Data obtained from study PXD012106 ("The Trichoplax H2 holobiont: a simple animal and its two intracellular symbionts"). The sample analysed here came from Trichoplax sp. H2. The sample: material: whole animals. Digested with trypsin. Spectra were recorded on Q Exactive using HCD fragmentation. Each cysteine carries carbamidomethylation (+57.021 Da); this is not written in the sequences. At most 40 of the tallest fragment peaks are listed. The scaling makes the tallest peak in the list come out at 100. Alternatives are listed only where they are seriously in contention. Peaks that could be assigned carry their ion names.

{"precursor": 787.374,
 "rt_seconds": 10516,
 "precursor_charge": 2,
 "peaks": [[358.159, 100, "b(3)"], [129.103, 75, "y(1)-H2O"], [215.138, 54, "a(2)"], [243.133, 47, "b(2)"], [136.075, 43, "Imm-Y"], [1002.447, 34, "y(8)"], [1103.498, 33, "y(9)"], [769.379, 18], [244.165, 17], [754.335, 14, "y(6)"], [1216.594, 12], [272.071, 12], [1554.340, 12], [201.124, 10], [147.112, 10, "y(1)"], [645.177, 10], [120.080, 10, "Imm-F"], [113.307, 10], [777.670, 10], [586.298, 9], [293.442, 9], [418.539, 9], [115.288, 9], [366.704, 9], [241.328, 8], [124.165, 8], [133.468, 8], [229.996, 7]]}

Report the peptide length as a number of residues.
The peptide is 13 residues long.

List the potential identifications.
  LEDLTTFNDSYQK, 99%

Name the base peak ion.
m/z 358.159 is identified as b(3), representing the first 3 residues (LED), charge 1+.

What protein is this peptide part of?
SH3 domain-containing protein (TRIADDRAFT_50721, B3S5Q2, Trichoplax adhaerens), residues 221 to 233.

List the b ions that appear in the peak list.
b2 and b3.

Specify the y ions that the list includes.
y1, y6, y8 and y9.